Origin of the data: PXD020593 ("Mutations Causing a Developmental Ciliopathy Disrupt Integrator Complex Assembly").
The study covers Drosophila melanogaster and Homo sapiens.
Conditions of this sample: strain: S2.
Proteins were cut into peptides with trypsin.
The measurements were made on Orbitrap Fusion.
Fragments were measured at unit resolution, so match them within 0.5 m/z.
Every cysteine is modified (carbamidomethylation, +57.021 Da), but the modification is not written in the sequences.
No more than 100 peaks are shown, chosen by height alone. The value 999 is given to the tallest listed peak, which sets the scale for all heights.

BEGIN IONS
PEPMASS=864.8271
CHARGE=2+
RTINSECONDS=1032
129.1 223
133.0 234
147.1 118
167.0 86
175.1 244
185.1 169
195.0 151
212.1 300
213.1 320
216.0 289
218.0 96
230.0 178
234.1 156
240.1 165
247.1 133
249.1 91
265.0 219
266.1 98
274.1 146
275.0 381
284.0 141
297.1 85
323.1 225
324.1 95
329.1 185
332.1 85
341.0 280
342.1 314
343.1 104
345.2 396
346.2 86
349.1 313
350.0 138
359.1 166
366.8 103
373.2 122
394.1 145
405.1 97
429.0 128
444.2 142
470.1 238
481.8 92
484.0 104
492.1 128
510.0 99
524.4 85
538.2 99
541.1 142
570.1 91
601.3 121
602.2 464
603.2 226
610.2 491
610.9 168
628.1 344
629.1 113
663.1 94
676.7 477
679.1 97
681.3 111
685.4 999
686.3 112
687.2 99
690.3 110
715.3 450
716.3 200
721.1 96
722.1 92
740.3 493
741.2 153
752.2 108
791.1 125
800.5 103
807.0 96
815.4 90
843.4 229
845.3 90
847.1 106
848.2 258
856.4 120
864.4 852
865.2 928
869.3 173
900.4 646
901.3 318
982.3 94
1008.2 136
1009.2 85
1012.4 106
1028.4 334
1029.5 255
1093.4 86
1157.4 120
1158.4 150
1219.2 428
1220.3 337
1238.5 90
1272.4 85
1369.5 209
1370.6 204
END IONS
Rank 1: EYGCPNCGYSFCSK
Conf.: 0.99
Formula: C72H101N19O25S3
Mass error: +1.1 ppm
Cleavages seen: 10 of 13
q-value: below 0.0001
Species: Drosophila melanogaster
Stretches of unproven order: E1-G3, P5-N6
Fragment ions:
610.2 → y10^2+
1219.2 → y10
275.0 → b2-18
628.1 → y5
1220.3 → y10 M+1
216.0 → y2-18
848.2 → y7
265.0 → a2
234.1 → y2
394.1 → y3
541.1 → y4
1008.2 → y8
492.1 → b4-18
791.1 → y6
147.1 → y1
629.1 → y5 M+1
690.3 → y11^2+
510.0 → b4
721.1 → b6
1009.2 → y8 M+1
332.1 → b3-18